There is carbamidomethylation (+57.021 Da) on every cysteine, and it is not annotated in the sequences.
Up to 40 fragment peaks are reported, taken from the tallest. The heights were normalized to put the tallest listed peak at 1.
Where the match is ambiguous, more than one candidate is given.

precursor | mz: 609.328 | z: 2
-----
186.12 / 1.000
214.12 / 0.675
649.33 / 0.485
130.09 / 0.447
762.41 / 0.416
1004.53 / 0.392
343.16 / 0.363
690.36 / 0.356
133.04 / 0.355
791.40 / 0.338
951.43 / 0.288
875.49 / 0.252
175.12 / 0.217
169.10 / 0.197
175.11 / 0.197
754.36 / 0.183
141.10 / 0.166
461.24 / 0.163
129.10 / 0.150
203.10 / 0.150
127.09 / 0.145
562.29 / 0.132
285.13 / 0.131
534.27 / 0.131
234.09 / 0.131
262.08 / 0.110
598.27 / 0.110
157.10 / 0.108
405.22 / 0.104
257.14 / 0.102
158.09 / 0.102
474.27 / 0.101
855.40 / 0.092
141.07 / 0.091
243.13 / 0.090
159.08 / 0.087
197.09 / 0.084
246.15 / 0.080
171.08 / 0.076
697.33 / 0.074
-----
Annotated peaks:
m/z 175.12: y1
m/z 246.15: y2
m/z 461.24: y5
m/z 562.29: y6
m/z 649.33: y7
m/z 762.41: y8
m/z 875.49: y9
m/z 1004.53: y10
m/z 214.12: b2
m/z 343.16: b3
m/z 158.09: y1-NH3
m/z 197.09: b2-NH3
m/z 186.12: a2
m/z 141.07: internal TG-H2O
m/z 159.08: internal TG
m/z 243.13: internal EL
Rank 1: NVELLSTGGTAR
Confidence: very strong
Competing matches: none found
Modified residues: none
Calculated mass: 1216.6412 Da
Explained intensity: 52%
Bonds covered: 8 of 11
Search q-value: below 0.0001
From protein: Bifunctional purine biosynthesis protein PurH (purH, B4EYT2)
Observed mass: 1216.641 Da
Order not shown by the fragments: N1-V2, G8-T10
Looks chimeric with: TTCTGVEM[+15.9949]FR/2 at m/z 609.27, with b2 203.10, y4 598.27, y5 697.33, y6 754.36, y7 855.40

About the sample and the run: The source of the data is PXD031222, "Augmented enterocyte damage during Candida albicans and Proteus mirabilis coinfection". Organisms in this study: Candida albicans and Proteus mirabilis HI4320. Sample conditions: strain: HI4320; medium: KBM cell culture medium; treatment: none (unconditioned medium); time: 5 h. Enzyme: trypsin. The experiment used Q Exactive HF as its mass spectrometer.